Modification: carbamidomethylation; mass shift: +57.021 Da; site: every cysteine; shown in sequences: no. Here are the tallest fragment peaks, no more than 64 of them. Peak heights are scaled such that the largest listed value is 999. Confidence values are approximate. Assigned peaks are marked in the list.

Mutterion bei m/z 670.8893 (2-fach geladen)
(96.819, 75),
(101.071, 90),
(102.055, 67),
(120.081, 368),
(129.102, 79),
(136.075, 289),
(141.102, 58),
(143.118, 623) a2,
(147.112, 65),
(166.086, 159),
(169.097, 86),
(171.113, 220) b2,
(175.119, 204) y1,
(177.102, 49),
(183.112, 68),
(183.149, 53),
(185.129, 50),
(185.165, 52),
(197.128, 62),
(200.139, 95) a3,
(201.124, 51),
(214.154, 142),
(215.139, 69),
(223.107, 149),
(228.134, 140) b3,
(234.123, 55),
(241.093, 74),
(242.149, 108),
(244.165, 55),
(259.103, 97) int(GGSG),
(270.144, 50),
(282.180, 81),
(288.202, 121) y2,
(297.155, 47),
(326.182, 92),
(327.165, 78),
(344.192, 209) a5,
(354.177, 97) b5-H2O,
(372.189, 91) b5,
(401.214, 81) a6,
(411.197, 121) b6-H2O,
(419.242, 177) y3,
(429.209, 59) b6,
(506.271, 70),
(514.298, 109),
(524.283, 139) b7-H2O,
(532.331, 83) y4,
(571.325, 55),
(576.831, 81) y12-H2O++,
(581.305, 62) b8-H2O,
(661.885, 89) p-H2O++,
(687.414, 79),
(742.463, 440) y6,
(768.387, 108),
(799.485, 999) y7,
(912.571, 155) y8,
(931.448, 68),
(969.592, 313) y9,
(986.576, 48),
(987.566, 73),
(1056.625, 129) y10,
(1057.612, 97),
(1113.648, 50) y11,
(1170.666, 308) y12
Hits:
#1 GIGGSGLGPLLMIR (0.99)
Modified residues: none
Elemental formula: C59H105N17O16S
Calculated monoisotopic mass: 1339.7646 Da
Matched intensity: 60%
Bonds covered: 11 of 13
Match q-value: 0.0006
Peptide ends: one end was not made by the enzyme

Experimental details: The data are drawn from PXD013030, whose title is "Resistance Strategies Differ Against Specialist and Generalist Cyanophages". Experimental condition: organism: Synechococcus; treatment: uninfected. Proteolysis: trypsin. The peptide ions were fragmented by HCD; the mass spectrometer was Q Exactive.